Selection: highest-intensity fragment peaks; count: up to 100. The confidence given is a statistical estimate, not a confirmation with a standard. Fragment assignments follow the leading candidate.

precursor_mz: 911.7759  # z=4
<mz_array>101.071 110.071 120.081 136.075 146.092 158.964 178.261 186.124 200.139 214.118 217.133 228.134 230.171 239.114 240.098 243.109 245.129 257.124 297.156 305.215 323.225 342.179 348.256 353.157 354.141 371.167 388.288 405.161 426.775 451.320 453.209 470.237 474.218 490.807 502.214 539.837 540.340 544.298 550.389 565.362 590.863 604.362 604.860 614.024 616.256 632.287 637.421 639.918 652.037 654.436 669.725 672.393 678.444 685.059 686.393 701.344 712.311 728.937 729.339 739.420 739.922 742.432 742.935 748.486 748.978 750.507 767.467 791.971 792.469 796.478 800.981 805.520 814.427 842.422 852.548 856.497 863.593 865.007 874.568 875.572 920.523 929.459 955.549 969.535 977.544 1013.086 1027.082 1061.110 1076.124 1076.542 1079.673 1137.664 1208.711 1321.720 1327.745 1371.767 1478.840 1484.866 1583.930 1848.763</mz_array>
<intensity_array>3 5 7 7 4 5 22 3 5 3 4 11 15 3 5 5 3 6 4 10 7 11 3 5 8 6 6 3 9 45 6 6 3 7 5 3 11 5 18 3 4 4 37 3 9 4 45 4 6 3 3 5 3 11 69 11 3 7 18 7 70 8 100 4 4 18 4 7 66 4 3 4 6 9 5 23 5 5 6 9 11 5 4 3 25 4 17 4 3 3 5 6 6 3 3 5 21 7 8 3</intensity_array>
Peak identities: 101.071 = imm Q, 120.081 = imm F, 136.075 = imm Y, 186.124 = internal NV-CO, 200.139 = internal QV-CO, 214.118 = internal NV, 217.133 = internal PF-CO, 228.134 = internal QV, 243.109 = internal QN, 245.129 = internal PF, 257.124 = internal QQ, 305.215 = tag ion, 342.179 = internal QNV, 371.167 = internal QQN, 405.161 = internal PFC[+57.0215], 426.775 = b2++, 451.320 = y1, 470.237 = internal VQQN, 490.807 = b3++, 502.214 = internal PPFC[+57.0215], 540.340 = b4++, 550.389 = y2, 604.860 = b5++, 616.256 = internal PPFC[+57.0215]N, 632.287 = internal PFC[+57.0215]NL, 637.421 = y3, 686.393 = b6++, 729.339 = internal PPFC[+57.0215]NL, 739.922 = y10++, 742.935 = b7++, 750.507 = y4, 792.469 = b8++, 852.548 = b2, 856.497 = b9++, 863.593 = y5, 920.523 = b10++, 977.544 = b11++, 1027.082 = b12++, 1079.673 = b4, 1137.664 = y7, 1208.711 = b5, 1371.767 = b6, 1478.840 = y10, 1484.866 = b7, 1583.930 = b8
Best hit: [+304.2071]-K[+304.2071]DQVEYLVQQNVIPPFC[+57.0215]NLLSVK[+304.2071] (0.99)
Elemental formula: C148[13C]21H274N34[15N]6O45S | Matched intensity: 72% | Cleavages seen: 18 of 22 | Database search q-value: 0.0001

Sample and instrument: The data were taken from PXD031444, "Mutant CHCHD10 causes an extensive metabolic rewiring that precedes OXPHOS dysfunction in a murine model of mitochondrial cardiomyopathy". The sample analysed here came from Mus musculus. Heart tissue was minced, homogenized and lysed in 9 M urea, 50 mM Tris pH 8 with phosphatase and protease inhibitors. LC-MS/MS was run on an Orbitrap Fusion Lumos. Conditions of this sample: material: heart. Peptides were produced with trypsin as the protease. The measurements used Orbitrap Fusion Lumos as the mass spectrometer and HCD for fragmentation.